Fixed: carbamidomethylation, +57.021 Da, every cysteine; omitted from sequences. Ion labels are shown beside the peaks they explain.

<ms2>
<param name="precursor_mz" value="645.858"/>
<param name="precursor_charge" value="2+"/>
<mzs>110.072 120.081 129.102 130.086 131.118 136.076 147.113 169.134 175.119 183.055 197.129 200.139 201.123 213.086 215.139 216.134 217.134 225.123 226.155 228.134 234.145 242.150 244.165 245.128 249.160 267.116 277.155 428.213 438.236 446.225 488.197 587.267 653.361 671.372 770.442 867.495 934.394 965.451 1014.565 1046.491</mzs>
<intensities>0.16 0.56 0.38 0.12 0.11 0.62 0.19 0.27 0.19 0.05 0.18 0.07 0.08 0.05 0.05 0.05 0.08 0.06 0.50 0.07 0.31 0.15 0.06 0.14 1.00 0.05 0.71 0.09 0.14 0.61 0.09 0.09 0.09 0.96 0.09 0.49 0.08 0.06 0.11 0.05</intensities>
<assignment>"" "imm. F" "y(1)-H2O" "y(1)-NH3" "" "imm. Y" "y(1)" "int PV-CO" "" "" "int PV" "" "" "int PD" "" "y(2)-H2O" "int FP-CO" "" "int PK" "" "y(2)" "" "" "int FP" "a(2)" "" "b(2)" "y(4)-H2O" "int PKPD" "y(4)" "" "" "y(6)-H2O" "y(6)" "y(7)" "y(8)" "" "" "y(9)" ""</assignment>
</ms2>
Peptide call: YLFPVPKPDSK
Probability: 0.99
Mods: none
Molecular formula: C63H95N13O16
Calculated monoisotopic mass: 1289.7020 Da
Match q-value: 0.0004
Observed mass: 1289.701 Da
Residues whose order the peaks leave open: Y1-L2, P6-K7, P8-D9

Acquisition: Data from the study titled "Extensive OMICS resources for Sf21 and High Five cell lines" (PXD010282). Organisms in this study: Spodoptera frugiperda and Trichoplusia ni. Experimental condition: strain: Sf21; material: cells; extract: tryptic peptides, high pH reversed-phase prefractionated; method: MaxQuant Andromeda peak list, HCD FTMS. The proteins underwent trypsin digestion. The software merged each recognised isotope cluster into one peak at charge 1.